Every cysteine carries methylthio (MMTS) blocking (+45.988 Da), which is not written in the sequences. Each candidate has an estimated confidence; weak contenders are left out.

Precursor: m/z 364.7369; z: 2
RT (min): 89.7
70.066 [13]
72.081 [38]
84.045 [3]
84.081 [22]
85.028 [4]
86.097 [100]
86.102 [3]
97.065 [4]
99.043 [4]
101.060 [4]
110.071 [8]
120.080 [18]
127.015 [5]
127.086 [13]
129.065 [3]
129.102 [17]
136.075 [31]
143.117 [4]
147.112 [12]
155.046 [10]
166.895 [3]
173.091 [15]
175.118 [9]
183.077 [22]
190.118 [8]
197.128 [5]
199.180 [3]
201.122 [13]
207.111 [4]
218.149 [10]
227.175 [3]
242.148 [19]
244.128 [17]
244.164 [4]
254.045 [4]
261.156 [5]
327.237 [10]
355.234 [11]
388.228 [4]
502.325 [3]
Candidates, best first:
- GIALLNK | likely, 80%
Explained peaks: 86.097: imm(L/I) | 84.081: imm(K-NH3) | 242.148: b3 | 244.128: y2-NH3 | 129.102: y1-H2O | 147.112: y1 | 355.234: b4 | 327.237: a4 | 261.156: y2 | 143.117: a2 | 244.164: y4++

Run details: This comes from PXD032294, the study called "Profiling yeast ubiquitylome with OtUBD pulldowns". Sample from Saccharomyces cerevisiae. Recorded for this sample: material: whole cell lysate, affinity pulldown eluate; medium: YPD; time: mid-exponential phase. Peptides were produced with trypsin as the protease. Data were collected on Q Exactive.